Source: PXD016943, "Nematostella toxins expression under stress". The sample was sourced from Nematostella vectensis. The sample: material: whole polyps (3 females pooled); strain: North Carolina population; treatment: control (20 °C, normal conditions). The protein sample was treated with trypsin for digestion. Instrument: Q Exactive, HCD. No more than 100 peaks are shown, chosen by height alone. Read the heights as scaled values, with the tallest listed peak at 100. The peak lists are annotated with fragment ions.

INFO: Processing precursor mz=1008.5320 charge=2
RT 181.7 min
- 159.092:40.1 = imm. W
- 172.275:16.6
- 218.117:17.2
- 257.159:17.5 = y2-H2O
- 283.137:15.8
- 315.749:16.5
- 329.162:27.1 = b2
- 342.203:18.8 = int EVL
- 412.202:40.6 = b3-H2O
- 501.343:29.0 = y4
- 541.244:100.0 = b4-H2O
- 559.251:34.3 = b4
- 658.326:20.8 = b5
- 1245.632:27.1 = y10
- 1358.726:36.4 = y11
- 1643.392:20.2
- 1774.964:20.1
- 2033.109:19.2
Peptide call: (carb)-VWTEVLTEDWNVLLQK
Confidence in the match: uncertain
Measured neutral mass: 2015.049 Da